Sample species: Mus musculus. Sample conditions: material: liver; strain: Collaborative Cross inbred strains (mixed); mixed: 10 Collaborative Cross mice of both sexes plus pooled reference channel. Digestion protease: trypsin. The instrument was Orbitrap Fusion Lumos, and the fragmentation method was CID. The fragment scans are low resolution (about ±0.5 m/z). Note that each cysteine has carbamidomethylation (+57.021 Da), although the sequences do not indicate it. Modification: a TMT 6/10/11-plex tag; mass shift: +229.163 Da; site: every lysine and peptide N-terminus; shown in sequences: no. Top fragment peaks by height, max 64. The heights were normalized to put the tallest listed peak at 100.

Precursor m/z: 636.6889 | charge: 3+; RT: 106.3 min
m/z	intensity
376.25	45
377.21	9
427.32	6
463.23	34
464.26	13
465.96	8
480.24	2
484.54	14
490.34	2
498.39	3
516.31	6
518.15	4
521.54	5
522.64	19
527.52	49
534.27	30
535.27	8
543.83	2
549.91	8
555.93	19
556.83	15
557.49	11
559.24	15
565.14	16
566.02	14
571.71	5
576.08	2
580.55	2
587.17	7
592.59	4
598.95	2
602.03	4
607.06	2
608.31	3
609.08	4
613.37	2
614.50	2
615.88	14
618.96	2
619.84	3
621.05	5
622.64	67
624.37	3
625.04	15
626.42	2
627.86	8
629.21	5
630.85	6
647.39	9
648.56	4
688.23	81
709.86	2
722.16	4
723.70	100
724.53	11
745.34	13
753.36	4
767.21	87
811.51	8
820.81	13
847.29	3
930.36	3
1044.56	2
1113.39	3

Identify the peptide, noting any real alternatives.
NTWPMAISMLASK (0.99)

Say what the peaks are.
- y1, 376.25
- y1+i, 377.21
- y2, 463.23
- y2+i, 464.26
- b7^2, 522.64
- y3, 534.27
- y3+i, 535.27
- b3-H2O, 613.37
- b9-H2O^2, 622.64
- y4, 647.39
- y4+i, 648.56
- b10^2, 688.23
- b11^2, 723.70
- b12^2, 767.21
- b6, 930.36